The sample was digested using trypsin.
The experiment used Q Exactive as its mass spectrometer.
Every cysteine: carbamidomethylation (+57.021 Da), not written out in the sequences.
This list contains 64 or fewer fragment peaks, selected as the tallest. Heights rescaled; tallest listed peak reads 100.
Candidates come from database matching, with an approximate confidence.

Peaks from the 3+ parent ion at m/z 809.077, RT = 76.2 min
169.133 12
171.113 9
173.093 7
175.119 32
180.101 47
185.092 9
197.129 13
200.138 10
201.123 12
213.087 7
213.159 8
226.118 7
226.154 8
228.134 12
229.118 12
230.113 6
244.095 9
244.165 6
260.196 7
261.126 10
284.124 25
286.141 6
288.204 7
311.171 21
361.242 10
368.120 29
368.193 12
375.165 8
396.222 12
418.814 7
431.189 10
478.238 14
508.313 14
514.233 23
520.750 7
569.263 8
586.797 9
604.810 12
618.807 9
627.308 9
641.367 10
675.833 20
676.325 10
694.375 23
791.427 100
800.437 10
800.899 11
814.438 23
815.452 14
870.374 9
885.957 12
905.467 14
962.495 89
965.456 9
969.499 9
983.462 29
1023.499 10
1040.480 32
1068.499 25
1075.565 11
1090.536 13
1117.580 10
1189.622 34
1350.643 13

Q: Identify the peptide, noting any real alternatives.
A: LM(ox)NQEHTIGPVNIGNPGEFTIK (99%)

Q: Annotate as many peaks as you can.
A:
mz,ion
260.196,y2
361.242,y3
508.313,y4
694.375,y6
791.427,y7
396.222,y7(2+)
905.467,y8
962.495,y9
1075.565,y10
1189.622,y11
261.126,b2
375.165,b3
870.374,b7
983.462,b8
1040.480,b9
520.750,b9(2+)
569.263,b10(2+)
618.807,b11(2+)
1350.643,b12
675.833,b12(2+)
586.797,y11-NH3(2+)
197.129,b2-CH4SO
311.171,b3-CH4SO
965.456,b8-H2O
171.113,internal-IG
200.138,internal-NI-CO
228.134,internal-NI
284.124,internal-PGE
368.193,internal-GPVN
431.189,internal-PGEF

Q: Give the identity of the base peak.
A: m/z 791.427 represents y7, namely the last 7 residues (PGEFTIK), charge 1+.

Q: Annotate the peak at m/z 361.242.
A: m/z 361.242 is identified as y3, representing the last 3 residues (TIK), charge 1+.

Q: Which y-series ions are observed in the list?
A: y2, y3, y4, y6, y7, y8, y9, y10 and y11.